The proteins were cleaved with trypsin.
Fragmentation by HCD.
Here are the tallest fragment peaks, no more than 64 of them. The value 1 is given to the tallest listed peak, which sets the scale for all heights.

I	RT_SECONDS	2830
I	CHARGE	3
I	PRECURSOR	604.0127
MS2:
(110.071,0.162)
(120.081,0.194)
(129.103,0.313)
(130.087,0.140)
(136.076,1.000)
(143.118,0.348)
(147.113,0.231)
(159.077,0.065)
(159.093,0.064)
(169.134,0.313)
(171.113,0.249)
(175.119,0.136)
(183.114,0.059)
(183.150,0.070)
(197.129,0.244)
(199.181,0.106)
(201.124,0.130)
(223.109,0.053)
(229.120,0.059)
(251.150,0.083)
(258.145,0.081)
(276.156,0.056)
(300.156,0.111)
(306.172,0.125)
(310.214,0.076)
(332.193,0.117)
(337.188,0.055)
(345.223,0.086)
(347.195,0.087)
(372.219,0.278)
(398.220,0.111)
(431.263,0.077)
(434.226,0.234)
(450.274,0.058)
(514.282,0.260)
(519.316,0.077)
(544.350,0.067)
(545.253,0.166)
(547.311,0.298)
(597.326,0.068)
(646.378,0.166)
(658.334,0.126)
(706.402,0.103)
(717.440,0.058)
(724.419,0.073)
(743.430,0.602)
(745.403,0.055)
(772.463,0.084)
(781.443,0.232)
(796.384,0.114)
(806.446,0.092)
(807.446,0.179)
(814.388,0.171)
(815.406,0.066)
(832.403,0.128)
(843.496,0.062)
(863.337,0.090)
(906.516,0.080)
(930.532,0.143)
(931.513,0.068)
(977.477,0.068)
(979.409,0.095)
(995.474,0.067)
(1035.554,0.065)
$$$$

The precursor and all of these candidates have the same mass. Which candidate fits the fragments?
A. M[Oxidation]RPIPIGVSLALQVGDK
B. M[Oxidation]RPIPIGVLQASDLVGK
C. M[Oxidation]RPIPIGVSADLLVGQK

Option C, M[Oxidation]RPIPIGVSADLLVGQK. Matched b and y fragment ions: 7 for A, 6 for B and 11 for C.

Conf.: confident, 99%
Peak labels: 129.103 [y(1)-H2O], 130.087 [y(1)-NH3], 147.113 [y(1)], 258.145 [y(2)-NH3], 306.172 [b(5) 2+], 332.193 [y(3)], 431.263 [y(4)], 514.282 [b(4)], 544.350 [y(5)], 706.402 [b(6)-H2O], 717.440 [b(7)-CH4SO], 724.419 [b(6)], 772.463 [y(7)], 781.443 [b(7)], 843.496 [y(8)], 930.532 [y(9)]
Further peaks fit a co-eluting peptide: IHFM[Oxidation]LSSYAPVISAEK [z=3] - 251.150 [b(2)], 276.156 [y(2)], 347.195 [y(3)], 398.220 [b(3)], 434.226 [y(4)], 545.253 [b(4)], 547.311 [y(5)], 646.378 [y(6)], 743.430 [y(7)], 832.403 [b(7)], 995.474 [b(8)]